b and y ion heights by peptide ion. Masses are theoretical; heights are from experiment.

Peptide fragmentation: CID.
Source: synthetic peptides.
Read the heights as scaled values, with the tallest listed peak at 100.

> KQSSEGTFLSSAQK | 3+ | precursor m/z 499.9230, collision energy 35
- productMz 147.113 I 3 annotation y1
- productMz 257.161 I 3 annotation b2
- productMz 260.640 I 5 annotation y5^2+
- productMz 275.171 I 3 annotation y2
- productMz 317.182 I 15 annotation y6^2+
- productMz 344.193 I 3 annotation b3
- productMz 346.208 I 9 annotation y3
- productMz 359.672 I 9 annotation b7^2+
- productMz 390.716 I 32 annotation y7^2+
- productMz 431.225 I 4 annotation b4
- productMz 433.241 I 73 annotation y4
- productMz 441.240 I 3 annotation y8^2+
- productMz 469.751 I 5 annotation y9^2+
- productMz 489.748 I 100 annotation b9^2+
- productMz 520.273 I 99 annotation y5
- productMz 533.264 I 37 annotation b10^2+
- productMz 560.267 I 3 annotation b5
- productMz 576.780 I 5 annotation b11^2+
- productMz 577.788 I 5 annotation y11^2+
- productMz 612.299 I 9 annotation b12^2+
- productMz 617.289 I 6 annotation b6
- productMz 633.357 I 53 annotation y6
- productMz 676.328 I 47 annotation b13^2+
- productMz 685.333 I 5 annotation y13^2+
- productMz 718.337 I 23 annotation b7
- productMz 780.425 I 11 annotation y7
- productMz 865.405 I 15 annotation b8

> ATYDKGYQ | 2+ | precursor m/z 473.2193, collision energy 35
- productMz 147.076 I 6 annotation y1
- productMz 173.092 I 24 annotation b2
- productMz 310.140 I 1 annotation y2
- productMz 367.161 I 4 annotation y3
- productMz 387.177 I 23 annotation y6^2+
- productMz 400.185 I 3 annotation b7^2+
- productMz 437.701 I 14 annotation y7^2+
- productMz 451.182 I 4 annotation b4
- productMz 495.256 I 4 annotation y4
- productMz 579.277 I 3 annotation b5
- productMz 610.283 I 19 annotation y5
- productMz 773.346 I 100 annotation y6
- productMz 799.362 I 26 annotation b7

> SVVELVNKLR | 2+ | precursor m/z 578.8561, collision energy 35
- productMz 175.119 I 4 annotation y1
- productMz 187.108 I 10 annotation b2
- productMz 286.176 I 8 annotation b3
- productMz 288.203 I 8 annotation y2
- productMz 371.750 I 13 annotation y6^2+
- productMz 415.219 I 10 annotation b4
- productMz 416.298 I 9 annotation y3
- productMz 436.272 I 16 annotation y7^2+
- productMz 485.806 I 100 annotation y8^2+
- productMz 528.303 I 7 annotation b5
- productMz 530.341 I 35 annotation y4
- productMz 535.340 I 5 annotation y9^2+
- productMz 627.371 I 2 annotation b6
- productMz 629.409 I 48 annotation y5
- productMz 741.414 I 2 annotation b7
- productMz 742.493 I 40 annotation y6
- productMz 869.509 I 1 annotation b8
- productMz 871.536 I 36 annotation y7
- productMz 970.604 I 25 annotation y8
- productMz 982.593 I 6 annotation b9

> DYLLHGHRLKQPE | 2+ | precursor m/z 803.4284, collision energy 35
- productMz 245.113 I 14 annotation y2
- productMz 279.098 I 9 annotation b2
- productMz 373.172 I 14 annotation y3
- productMz 385.730 I 1 annotation y6^2+
- productMz 392.182 I 17 annotation b3
- productMz 418.706 I 1 annotation b7^2+
- productMz 454.259 I 3 annotation y7^2+
- productMz 482.770 I 6 annotation y8^2+
- productMz 496.757 I 3 annotation b8^2+
- productMz 501.267 I 7 annotation y4
- productMz 505.266 I 6 annotation b4
- productMz 551.299 I 25 annotation y9^2+
- productMz 553.299 I 7 annotation b9^2+
- productMz 607.841 I 17 annotation y10^2+
- productMz 614.351 I 30 annotation y5
- productMz 617.346 I 20 annotation b10^2+
- productMz 642.325 I 23 annotation b5
- productMz 664.383 I 26 annotation y11^2+
- productMz 681.375 I 65 annotation b11^2+
- productMz 699.346 I 14 annotation b6
- productMz 729.902 I 72 annotation b12^2+
- productMz 745.915 I 100 annotation y12^2+
- productMz 836.405 I 10 annotation b7
- productMz 907.511 I 20 annotation y7
- productMz 964.532 I 67 annotation y8
- productMz 992.506 I 16 annotation b8
- productMz 1101.591 I 38 annotation y9
- productMz 1105.590 I 13 annotation b9
- productMz 1214.675 I 7 annotation y10
- productMz 1233.685 I 49 annotation b10
- productMz 1327.759 I 3 annotation y11
- productMz 1361.744 I 29 annotation b11

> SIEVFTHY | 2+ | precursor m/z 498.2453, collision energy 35
- productMz 182.081 I 9 annotation y1
- productMz 201.123 I 31 annotation b2
- productMz 284.132 I 3 annotation y4^2+
- productMz 319.140 I 4 annotation y2
- productMz 330.166 I 17 annotation b3
- productMz 398.187 I 10 annotation y6^2+
- productMz 407.708 I 9 annotation b7^2+
- productMz 420.188 I 12 annotation y3
- productMz 429.234 I 19 annotation b4
- productMz 454.729 I 1 annotation y7^2+
- productMz 567.256 I 37 annotation y4
- productMz 576.303 I 4 annotation b5
- productMz 666.325 I 30 annotation y5
- productMz 677.350 I 2 annotation b6
- productMz 795.367 I 100 annotation y6
- productMz 814.409 I 16 annotation b7

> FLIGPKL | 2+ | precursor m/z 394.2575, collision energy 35
- productMz 260.197 I 1 annotation y2
- productMz 261.160 I 60 annotation b2
- productMz 264.181 I 2 annotation y5^2+
- productMz 328.710 I 4 annotation b6^2+
- productMz 357.250 I 6 annotation y3
- productMz 374.244 I 10 annotation b3
- productMz 414.271 I 30 annotation y4
- productMz 431.265 I 2 annotation b4
- productMz 527.355 I 100 annotation y5
- productMz 528.318 I 27 annotation b5
- productMz 640.439 I 2 annotation y6
- productMz 656.413 I 4 annotation b6

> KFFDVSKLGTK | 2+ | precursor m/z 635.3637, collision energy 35
- productMz 248.160 I 4 annotation y2
- productMz 276.171 I 10 annotation b2
- productMz 305.182 I 6 annotation y3
- productMz 418.266 I 15 annotation y4
- productMz 423.239 I 10 annotation b3
- productMz 424.248 I 6 annotation y8^2+
- productMz 426.734 I 2 annotation b7^2+
- productMz 497.782 I 10 annotation y9^2+
- productMz 511.787 I 4 annotation b9^2+
- productMz 538.266 I 17 annotation b4
- productMz 546.361 I 8 annotation y5
- productMz 562.311 I 12 annotation b10^2+
- productMz 571.316 I 100 annotation y10^2+
- productMz 724.366 I 4 annotation b6
- productMz 732.461 I 37 annotation y7
- productMz 847.488 I 29 annotation y8
- productMz 852.461 I 8 annotation b7
- productMz 965.545 I 6 annotation b8
- productMz 994.557 I 54 annotation y9
- productMz 1022.567 I 2 annotation b9
- productMz 1123.615 I 29 annotation b10
- productMz 1141.625 I 40 annotation y10